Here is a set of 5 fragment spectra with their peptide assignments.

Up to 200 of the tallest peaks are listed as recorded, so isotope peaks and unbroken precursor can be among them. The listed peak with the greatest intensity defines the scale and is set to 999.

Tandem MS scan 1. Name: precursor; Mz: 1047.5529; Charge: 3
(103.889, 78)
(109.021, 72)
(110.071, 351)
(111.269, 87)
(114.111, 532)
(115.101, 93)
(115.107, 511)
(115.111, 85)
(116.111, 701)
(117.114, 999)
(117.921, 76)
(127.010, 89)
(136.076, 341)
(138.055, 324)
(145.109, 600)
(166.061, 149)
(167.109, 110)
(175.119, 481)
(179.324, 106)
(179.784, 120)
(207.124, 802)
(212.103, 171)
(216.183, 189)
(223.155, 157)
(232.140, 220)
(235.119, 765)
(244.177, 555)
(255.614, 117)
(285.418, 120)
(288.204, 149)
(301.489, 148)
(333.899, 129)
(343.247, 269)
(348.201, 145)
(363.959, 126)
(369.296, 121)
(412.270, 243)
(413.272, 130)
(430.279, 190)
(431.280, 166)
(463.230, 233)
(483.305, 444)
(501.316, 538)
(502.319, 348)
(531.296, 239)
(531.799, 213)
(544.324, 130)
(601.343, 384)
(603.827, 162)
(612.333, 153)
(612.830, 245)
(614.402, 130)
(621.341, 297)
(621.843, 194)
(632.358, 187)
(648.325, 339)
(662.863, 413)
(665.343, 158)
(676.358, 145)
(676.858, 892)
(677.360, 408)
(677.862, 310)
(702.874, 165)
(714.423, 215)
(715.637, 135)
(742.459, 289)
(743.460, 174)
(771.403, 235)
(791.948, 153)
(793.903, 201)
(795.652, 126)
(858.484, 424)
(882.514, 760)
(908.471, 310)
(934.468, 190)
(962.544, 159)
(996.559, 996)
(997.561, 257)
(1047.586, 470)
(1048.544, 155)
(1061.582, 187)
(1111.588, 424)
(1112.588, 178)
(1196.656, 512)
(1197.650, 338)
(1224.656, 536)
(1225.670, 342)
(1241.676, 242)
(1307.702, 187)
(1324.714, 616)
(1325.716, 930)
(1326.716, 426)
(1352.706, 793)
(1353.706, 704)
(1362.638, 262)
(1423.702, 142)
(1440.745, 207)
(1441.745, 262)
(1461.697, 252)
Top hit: (itraq4)-SNYRPLVSYQPHLDTLDNPAIGQQIR picked at isotope +1, 98%
Mods: an iTRAQ 4-plex tag on the N-terminus
Molecular formula: C136[13C]3H219N40[15N]O42
Source protein: Stabilizer of axonemal microtubules 4 (Saxo4, Q148A4)
Residues the ladder does not order: N2-R4, P5-S8, P11-H12, T15-L16, P19-A20
Peak labels:
tag reporter 117.114
y9 996.559
y12 1325.716
b10 2+ 676.858
internal PH-CO 207.124
b10 1352.706
internal PH 235.119
y8 882.514
b10 iso1 1353.706
tag reporter 116.111
a10 1324.714
cleaved tag 145.109
b9 1224.656
tag reporter 114.111
a9 1196.656
tag reporter 115.107
y1 175.119
y12 iso1 1326.716
y10 1111.588
internal PHLDTL 677.360
y5 601.343
H immonium 110.071
b9 iso1 1225.670
Y immonium 136.076
b4-NH3 648.325
a9 iso1 1197.650
y13 iso1 1441.745
y9 iso1 997.561
b9 2+ 612.830
b8 2+ 531.296
internal PHLD 463.230
b1 232.140
y6 714.423
b8 2+ iso1 531.799
y13 1440.745
b12 2+ 793.903
y12-H2O 1307.702
b8 1061.582
y10 iso1 1112.588
internal NP 212.103
b9-H2O 2+ 603.827
b4 665.343
y2 288.204
internal PHL 348.201
y13-NH3 1423.702
y4 544.324
tag reporter 115.111

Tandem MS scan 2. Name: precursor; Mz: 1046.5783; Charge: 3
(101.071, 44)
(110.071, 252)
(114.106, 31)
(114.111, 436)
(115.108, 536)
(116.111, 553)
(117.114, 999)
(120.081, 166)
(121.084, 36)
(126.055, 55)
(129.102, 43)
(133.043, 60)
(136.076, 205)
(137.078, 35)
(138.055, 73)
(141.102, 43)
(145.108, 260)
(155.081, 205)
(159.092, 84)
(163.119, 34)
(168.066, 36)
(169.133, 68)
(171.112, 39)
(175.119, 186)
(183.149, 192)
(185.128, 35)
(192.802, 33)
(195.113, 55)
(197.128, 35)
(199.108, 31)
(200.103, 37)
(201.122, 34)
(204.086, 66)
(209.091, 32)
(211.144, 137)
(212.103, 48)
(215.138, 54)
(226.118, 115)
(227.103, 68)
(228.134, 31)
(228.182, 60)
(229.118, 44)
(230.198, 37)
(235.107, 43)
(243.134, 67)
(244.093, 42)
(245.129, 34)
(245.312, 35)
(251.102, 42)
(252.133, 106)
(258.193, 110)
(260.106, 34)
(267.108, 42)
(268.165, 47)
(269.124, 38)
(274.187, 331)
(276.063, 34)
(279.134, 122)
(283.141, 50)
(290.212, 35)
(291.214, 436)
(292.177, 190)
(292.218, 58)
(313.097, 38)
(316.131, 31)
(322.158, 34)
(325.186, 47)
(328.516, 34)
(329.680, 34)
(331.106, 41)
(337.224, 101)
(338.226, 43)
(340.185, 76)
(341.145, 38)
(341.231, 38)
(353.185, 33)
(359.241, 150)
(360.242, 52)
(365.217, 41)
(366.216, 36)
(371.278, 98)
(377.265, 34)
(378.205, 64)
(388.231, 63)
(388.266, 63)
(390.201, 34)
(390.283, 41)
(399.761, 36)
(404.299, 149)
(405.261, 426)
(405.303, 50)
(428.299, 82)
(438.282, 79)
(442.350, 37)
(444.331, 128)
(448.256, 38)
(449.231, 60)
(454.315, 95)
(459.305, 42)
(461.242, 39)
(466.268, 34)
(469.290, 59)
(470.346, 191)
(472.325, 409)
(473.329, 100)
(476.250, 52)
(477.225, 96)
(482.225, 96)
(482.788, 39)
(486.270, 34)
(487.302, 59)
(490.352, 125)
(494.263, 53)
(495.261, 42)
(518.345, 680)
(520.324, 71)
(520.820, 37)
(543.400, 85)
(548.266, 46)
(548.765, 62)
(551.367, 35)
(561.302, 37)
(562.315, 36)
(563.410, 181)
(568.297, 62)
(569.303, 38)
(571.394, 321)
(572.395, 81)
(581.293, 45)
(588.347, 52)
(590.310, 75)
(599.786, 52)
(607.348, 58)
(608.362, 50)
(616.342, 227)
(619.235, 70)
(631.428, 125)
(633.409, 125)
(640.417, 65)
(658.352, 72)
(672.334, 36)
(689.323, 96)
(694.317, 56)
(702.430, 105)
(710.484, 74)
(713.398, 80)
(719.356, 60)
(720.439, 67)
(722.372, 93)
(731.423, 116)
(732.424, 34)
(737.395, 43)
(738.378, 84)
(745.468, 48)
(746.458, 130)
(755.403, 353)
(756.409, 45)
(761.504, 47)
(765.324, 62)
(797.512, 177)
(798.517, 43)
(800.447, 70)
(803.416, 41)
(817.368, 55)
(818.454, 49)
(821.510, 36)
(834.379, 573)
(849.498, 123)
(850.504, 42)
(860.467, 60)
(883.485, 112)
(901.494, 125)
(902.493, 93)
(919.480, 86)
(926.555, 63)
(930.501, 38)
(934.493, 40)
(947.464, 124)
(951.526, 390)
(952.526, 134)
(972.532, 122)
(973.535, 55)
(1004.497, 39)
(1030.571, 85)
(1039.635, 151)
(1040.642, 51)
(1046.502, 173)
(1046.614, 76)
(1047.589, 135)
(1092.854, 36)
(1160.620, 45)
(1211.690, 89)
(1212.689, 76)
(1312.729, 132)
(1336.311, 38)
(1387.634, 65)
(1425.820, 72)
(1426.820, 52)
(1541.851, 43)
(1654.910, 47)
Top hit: (itraq4)-LTLVC(cam)STAPGPLELDLTGDLESFK(itraq4)K(itraq4) picked at isotope +1, 99%
Mods: an iTRAQ 4-plex tag on the N-terminus, carbamidomethylation on C5, an iTRAQ 4-plex tag on K24 and an iTRAQ 4-plex tag on K25
Molecular formula: C132[13C]9H234N31[15N]3O43S
Source protein: Rho GDP-dissociation inhibitor 1 (Arhgdia, Q99PT1)
Residues the ladder does not order: T7-D15, G18-D19
Peak labels:
tag reporter 117.114
tag reporter 116.111
tag reporter 115.108
y1 291.214
tag reporter 114.111
b3 472.325
y1-NH3 274.187
b4 571.394
cleaved tag 145.108
y2 563.410
y4 797.512
F immonium 120.081
y6 1039.635
b2 359.241
y9 1312.729
a3 444.331
b7-H2O 901.494
b8-H2O 972.532
b5 731.423
internal APG 226.118
y13-NH3 2+ 883.485
b1 258.193
internal PGP 252.133
b3 iso1 473.329
b3-H2O 454.315
b7-H2O iso1 902.493
y8 1211.690
a4 543.400
b4 iso1 572.395
y8 iso1 1212.689
internal PLE 340.185
y3 710.484
y10 1425.820
y6 2+ 520.324
b6-H2O 800.447
y5 926.555
internal PLELD 568.297
C(cam) immonium 133.043
y1 iso1 292.218
internal PGPLEL 607.348
b8-H2O iso1 973.535
internal PGPLE 494.263
y10 iso1 1426.820
b2 iso1 360.242
y6 iso1 1040.642
b6 818.454
internal GPL 268.165
y4 iso1 798.517
internal PGPL 365.217
b2-H2O 341.231
internal PLELD iso1 569.303
a1 230.198
F immonium iso1 121.084
b5 iso1 732.424
tag reporter 114.106

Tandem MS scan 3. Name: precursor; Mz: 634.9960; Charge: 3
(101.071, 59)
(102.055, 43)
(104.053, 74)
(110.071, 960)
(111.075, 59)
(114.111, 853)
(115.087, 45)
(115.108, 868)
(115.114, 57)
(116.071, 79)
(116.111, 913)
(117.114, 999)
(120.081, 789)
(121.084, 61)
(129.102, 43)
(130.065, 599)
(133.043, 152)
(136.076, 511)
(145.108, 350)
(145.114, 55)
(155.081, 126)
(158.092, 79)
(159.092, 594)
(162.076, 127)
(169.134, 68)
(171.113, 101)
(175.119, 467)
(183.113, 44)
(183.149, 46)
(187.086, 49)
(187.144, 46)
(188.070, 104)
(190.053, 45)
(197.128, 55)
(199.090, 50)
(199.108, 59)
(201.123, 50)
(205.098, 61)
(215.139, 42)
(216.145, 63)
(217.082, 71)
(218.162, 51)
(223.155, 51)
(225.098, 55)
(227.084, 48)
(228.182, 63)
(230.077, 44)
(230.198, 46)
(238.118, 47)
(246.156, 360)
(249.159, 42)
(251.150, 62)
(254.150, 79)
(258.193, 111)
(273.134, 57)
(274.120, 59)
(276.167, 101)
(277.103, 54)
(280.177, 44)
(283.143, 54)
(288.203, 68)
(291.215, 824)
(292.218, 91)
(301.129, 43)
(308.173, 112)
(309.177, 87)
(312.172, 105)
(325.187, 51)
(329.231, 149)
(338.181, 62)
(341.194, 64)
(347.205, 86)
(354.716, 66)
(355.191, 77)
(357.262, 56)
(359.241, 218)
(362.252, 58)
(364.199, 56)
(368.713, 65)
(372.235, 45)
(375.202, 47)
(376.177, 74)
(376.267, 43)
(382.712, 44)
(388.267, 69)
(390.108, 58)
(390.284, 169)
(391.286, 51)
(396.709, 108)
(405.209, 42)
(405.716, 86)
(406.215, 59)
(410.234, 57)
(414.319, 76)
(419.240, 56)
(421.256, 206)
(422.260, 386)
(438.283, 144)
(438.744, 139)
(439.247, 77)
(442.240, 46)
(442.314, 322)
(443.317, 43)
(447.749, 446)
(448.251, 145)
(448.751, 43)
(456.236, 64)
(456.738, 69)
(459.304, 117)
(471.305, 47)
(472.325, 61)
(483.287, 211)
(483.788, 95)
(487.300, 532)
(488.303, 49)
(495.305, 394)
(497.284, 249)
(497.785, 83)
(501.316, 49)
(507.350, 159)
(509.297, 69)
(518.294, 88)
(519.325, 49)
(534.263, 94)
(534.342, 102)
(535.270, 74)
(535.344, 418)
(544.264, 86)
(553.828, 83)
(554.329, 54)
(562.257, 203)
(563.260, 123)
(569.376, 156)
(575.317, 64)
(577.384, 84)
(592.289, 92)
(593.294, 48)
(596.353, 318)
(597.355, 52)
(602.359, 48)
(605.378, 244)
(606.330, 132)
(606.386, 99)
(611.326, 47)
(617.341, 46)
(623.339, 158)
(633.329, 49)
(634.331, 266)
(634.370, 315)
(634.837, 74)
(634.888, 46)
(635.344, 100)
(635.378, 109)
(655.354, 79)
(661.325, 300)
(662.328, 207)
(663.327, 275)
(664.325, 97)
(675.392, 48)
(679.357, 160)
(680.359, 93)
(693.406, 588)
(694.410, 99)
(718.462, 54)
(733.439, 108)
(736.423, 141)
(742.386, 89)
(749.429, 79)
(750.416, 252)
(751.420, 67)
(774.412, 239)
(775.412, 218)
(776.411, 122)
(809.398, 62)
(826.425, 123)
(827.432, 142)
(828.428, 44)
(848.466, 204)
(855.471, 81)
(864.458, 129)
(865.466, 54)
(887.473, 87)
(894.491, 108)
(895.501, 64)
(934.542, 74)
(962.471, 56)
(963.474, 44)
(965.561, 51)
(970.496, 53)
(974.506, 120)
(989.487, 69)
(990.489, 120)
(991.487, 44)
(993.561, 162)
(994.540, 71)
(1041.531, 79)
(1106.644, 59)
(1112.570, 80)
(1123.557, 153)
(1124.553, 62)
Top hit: (itraq4)-AC(cam)WVLHYFC(cam)EVK(itraq4) picked at isotope +3, 90%
Mods: an iTRAQ 4-plex tag on the N-terminus, carbamidomethylation on C2, carbamidomethylation on C9 and an iTRAQ 4-plex tag on K12
Molecular formula: C83[13C]6H130N20[15N]2O20S2
Source protein: Importin-7 (Ipo7, Q9EPL8)
Residues the ladder does not order: none
Peak labels:
tag reporter 117.114
H immonium 110.071
tag reporter 116.111
tag reporter 115.108
tag reporter 114.111
y1 291.215
F immonium 120.081
W immonium 159.092
Y immonium 136.076
cleaved tag 145.108
b4 661.325
b4 iso2 663.327
a4 iso1 634.331
b5 774.412
b5 iso1 775.412
b4 iso1 662.328
b3 562.257
y2 390.284
y4 679.357
C(cam) immonium 133.043
y5 iso1 827.432
y5 826.425
b3 iso1 563.260
b5 iso2 776.411
y6 iso1 990.489
b4 iso3 664.325
a3 534.263
y4 iso1 680.359
y1 iso1 292.218
a3 iso1 535.270
b2 376.177
b6 2+ iso1 456.738
y6 989.487
b6 2+ 456.236
b1 216.145
y5-NH3 809.398
F immonium iso1 121.084
H immonium iso1 111.075
tag reporter 115.114
y2 iso1 391.286
a4 633.329
y3-H2O 501.316
y3 519.325
y6 iso2 991.487
y5 iso2 828.428
E immonium 102.055

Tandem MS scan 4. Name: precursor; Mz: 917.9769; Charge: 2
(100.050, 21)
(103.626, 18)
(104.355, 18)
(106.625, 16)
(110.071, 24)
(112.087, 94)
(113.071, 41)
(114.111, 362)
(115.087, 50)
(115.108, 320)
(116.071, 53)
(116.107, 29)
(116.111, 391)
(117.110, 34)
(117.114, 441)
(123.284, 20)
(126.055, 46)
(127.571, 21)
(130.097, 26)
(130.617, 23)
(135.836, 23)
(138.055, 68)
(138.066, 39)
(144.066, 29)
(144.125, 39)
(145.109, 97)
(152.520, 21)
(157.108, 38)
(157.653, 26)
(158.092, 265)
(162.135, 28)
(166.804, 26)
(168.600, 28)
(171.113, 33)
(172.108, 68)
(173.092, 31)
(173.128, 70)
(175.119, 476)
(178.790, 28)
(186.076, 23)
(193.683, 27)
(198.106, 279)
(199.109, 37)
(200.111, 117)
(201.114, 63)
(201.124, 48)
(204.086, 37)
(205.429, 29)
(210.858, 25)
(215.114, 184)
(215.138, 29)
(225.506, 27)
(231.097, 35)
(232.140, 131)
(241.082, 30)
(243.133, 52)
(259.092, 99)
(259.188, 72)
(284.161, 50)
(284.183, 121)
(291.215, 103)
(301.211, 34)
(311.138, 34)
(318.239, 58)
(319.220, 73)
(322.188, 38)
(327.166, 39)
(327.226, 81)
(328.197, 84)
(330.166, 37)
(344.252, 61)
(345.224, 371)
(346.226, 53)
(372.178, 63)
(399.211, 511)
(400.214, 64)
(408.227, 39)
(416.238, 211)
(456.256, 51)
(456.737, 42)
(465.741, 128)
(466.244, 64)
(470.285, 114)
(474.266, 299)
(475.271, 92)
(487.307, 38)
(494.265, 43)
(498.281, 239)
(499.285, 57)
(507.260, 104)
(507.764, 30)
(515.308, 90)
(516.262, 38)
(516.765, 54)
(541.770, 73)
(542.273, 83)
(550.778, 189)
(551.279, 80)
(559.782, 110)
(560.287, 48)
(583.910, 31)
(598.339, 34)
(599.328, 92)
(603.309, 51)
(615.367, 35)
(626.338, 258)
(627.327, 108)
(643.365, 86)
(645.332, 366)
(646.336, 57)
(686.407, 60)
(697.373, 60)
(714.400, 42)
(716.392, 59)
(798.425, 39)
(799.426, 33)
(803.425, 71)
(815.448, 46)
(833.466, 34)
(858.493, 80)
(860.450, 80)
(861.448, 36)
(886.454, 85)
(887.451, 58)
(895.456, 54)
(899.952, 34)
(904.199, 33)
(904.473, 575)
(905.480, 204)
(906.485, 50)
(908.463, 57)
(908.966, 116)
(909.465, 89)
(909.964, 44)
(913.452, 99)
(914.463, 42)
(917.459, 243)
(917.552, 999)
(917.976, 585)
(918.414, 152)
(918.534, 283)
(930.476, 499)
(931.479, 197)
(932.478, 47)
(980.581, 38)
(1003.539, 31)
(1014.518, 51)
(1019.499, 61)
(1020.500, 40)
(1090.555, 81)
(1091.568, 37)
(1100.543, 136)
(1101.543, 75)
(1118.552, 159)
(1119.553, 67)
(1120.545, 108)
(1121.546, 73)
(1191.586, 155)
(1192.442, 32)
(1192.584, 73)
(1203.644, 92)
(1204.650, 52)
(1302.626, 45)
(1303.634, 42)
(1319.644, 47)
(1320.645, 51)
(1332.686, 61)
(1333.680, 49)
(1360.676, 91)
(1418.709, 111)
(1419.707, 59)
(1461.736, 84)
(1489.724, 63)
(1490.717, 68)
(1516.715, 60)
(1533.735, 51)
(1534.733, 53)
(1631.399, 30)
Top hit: (itraq4)-RDVQATDTSIEELGR picked at isotope +1, 99%
Mods: an iTRAQ 4-plex tag on the N-terminus
Molecular formula: C72[13C]3H128N23[15N]O29
Source protein: Stomatin-like protein 2, mitochondrial (Stoml2, Q99JB2)
Residues the ladder does not order: none
Peak labels:
y8 904.473
b2-NH3 399.211
b7 930.476
y1 175.119
tag reporter 117.114
tag reporter 116.111
y3 345.224
tag reporter 114.111
tag reporter 115.108
y4 474.266
y1-NH3 158.092
b4-NH3 626.338
b3-NH3 498.281
b2 416.238
y8 iso1 905.480
b7 iso1 931.479
b9-H2O 2+ 550.778
y2-NH3 215.114
b9 1118.552
y11 1191.586
b9-H2O 1100.543
y2 232.140
b7 2+ 465.741
precursor-NH3 2+ 908.966
y13 1418.709
b9 2+ 559.782
y10 1120.545
b8-H2O 2+ 507.260
b7-NH3 913.452
internal EE 259.092
cleaved tag 145.109
R-NH3 immonium 112.087
y4 iso1 475.271
b11 1360.676
b3 515.308
precursor-NH3 2+ iso1 909.465
b4 643.365
y8-H2O 886.454
y3-NH3 328.197
a12 1461.736
a9 1090.555
b9-H2O 2+ iso1 551.279
b9-H2O iso1 1101.543
y11 iso1 1192.584
y10 iso1 1121.546
y7 803.425
internal SI-CO 173.128
b12 iso1 1490.717
b9 iso1 1119.553
b7 2+ iso1 466.244
b2-NH3 iso1 400.214
internal IEE 372.178
b12 1489.724
y9 1019.499
a11 1332.686
y14-NH3 1516.715
a5 686.407
b5-NH3 697.373
y13 iso1 1419.707
y6 716.392
y8-H2O iso1 887.451
b3-NH3 iso1 499.285
precursor-H2O 2+ 908.463
b8 2+ iso1 516.765
y14 iso1 1534.733
y3 iso1 346.226
internal IE 243.133
y12 iso1 1320.645
y4-H2O 456.256
y14 1533.735
y5 603.309
y8 iso2 906.485
a11 iso1 1333.680
b9 2+ iso1 560.287
internal SI 201.124
b7 iso2 932.478
y12 1319.644
b6 815.448
y12-NH3 1302.626
precursor-NH3 2+ iso2 909.964
b7-NH3 iso1 914.463
b7-H2O 2+ 456.737
b5 714.400
y12-NH3 iso1 1303.634
y9 iso1 1020.500
b6-NH3 798.425
y1-H2O 157.108
b8 2+ 516.262
a3 487.307
internal SIE 330.166
a9 iso1 1091.568
a4 615.367
internal EE-CO 231.097
b1 301.211
tag reporter 117.110
b6-NH3 iso1 799.426
internal LG 171.113
internal AT 173.092
internal EE-H2O 241.082
b8-H2O 2+ iso1 507.764
internal IE-CO 215.138
tag reporter 116.107

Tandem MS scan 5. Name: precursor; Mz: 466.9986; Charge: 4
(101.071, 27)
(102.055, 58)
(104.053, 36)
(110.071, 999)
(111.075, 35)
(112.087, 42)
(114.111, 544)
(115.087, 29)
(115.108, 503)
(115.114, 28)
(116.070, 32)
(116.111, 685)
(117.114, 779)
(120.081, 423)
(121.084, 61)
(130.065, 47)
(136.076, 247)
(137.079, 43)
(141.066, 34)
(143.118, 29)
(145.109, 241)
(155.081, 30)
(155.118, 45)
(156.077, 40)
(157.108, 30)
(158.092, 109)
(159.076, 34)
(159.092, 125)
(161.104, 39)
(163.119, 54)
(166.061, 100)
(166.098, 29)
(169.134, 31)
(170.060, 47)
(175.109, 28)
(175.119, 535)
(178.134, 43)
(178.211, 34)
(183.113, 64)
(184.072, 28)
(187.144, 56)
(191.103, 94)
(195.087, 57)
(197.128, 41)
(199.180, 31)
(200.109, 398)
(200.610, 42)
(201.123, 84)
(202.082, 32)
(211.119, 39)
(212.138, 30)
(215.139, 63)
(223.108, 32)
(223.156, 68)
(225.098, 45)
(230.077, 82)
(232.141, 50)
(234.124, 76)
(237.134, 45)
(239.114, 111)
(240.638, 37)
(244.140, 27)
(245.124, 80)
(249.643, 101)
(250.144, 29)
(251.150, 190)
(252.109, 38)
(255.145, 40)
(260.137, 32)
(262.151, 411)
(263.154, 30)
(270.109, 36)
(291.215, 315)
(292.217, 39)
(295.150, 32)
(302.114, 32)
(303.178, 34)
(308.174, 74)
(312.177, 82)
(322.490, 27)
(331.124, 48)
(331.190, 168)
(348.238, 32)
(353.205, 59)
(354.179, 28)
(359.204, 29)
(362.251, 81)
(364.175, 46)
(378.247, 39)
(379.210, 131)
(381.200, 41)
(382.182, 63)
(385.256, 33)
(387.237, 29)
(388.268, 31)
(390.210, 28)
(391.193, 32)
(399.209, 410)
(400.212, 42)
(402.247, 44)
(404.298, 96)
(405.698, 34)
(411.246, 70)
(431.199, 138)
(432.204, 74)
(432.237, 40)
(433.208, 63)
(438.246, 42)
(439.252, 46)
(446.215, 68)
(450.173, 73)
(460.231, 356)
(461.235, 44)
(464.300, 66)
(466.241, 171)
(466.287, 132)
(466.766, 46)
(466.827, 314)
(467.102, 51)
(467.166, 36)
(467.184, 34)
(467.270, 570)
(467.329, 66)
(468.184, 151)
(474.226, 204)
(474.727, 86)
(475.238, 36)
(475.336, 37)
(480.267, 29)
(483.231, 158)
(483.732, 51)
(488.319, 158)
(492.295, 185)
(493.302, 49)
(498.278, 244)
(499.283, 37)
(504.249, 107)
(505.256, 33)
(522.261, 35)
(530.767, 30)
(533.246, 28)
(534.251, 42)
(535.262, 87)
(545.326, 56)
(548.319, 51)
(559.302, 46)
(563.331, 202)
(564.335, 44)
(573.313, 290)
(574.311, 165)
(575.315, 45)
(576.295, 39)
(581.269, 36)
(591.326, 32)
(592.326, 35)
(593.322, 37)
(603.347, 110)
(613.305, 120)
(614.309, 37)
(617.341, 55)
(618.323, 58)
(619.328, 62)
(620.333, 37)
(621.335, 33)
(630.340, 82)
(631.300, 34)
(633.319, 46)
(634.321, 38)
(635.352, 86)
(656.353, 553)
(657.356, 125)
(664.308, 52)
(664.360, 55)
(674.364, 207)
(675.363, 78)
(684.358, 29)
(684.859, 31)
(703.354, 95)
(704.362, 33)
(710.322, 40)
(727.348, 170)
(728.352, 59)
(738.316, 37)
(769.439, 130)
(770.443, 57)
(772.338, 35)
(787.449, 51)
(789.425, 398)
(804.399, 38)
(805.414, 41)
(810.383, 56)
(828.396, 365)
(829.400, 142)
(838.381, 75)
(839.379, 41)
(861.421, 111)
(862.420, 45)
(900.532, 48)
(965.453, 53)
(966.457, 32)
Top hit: (itraq4)-WELTILHTNDVHSR, 99%
Mods: an iTRAQ 4-plex tag on the N-terminus
Molecular formula: C80[13C]3H129N24[15N]O24
Residues the ladder does not order: none
Peak labels:
H immonium 110.071
tag reporter 117.114
tag reporter 116.111
b4-H2O 656.353
tag reporter 114.111
y1 175.119
tag reporter 115.108
y2 262.151
y3 399.209
y3 2+ 200.109
y7 828.396
b2 460.231
b3 573.313
y4 498.278
cleaved tag 145.109
b4 674.364
y8-H2O 2+ 474.226
internal LH 251.150
internal LHTN 466.241
y6 727.348
b1 331.190
b3 iso1 574.311
y8 2+ 483.231
internal HTND 468.184
y7 iso1 829.400
b5-H2O 769.439
W immonium 159.092
b4-H2O iso1 657.356
y5 613.305
internal HT 239.114
y1-NH3 158.092
y4 2+ 249.643
y3-H2O 2+ 191.103
y8-H2O 2+ iso1 474.727
internal ND 230.077
y2-NH3 245.124
b4 iso1 675.363
internal LH-CO 223.156
internal LT 215.139
y3-NH3 382.182
y6 iso1 728.352
E immonium 102.055
b5-H2O iso1 770.443
a3 545.326
y7-H2O 810.383
internal LT-CO 187.144
y8 965.453
b5 787.449
y8 2+ iso1 483.732
internal TND 331.124
b6 900.532
y6 2+ 364.175
internal HS 225.098
b3 iso2 575.315
internal VH 237.134
b2 iso1 461.235
y3 2+ iso1 200.610
R-NH3 immonium 112.087
y3 iso1 400.212
internal LT-H2O 197.128
y3-H2O 381.200
y6-NH3 710.322
a2 432.237
internal HT-CO 211.119
y5 iso1 614.309
y4 iso1 499.283
y4-H2O 2+ 240.638
H immonium iso1 111.075
y7-H2O 2+ 405.698
y8 iso1 966.457
internal ND-CO 202.082
b10 2+ iso1 684.859
y2 iso1 263.154
y9-H2O 2+ 530.767
y1-H2O 157.108
y4-H2O 480.267
y4 2+ iso1 250.144
b10 2+ 684.358
tag reporter 115.114
y2-H2O 244.140
y8 3+ 322.490

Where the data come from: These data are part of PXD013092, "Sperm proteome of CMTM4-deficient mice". The sample is from Mus musculus. Conditions of this sample: material: sperm; itraq mix: Cmtm4 knockout and wild type. Protease used: trypsin. Mass spectrometer: Q Exactive.